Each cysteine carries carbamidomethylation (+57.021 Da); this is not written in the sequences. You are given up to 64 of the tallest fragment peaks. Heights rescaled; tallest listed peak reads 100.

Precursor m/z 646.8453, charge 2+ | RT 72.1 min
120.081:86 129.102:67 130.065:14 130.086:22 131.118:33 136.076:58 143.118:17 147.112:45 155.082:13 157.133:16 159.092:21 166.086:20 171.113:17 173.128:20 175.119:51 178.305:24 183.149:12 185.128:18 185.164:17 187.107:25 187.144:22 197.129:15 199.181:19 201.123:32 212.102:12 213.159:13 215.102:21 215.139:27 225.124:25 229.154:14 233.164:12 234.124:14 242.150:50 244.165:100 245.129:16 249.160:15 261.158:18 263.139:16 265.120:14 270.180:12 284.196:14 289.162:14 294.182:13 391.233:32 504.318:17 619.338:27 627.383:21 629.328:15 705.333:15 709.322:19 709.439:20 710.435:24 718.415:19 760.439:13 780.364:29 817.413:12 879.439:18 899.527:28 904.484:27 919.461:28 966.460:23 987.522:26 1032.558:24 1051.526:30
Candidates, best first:
* LQM[+15.9949]WVDIFPK (highly likely, 90%)
Modified residues: oxidation on M3 | Chemical formula: C62H93N13O15S | Intensity explained: 38% | Cleavages seen: 8 of 9 | Order not fixed by the main ion series: L1-Q2
Assigned peaks: 120.081 = imm F; 129.102 = y(1)-H2O; 130.086 = y(1)-NH3; 147.112 = y(1); 159.092 = imm W; 225.124 = b(2)-NH3; 242.150 = b(2); 244.165 = y(2); 391.233 = y(3); 504.318 = y(4); 619.338 = y(5); 718.415 = y(6); 904.484 = y(7); 987.522 = y(8)-CH4SO; 1051.526 = y(8)

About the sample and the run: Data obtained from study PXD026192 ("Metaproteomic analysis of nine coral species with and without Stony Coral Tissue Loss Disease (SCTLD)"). The sample: organism: Colpophyllia natans; material: coral nubbin (tissue with skeleton). Digested with trypsin. The instrument used was Orbitrap Fusion Lumos.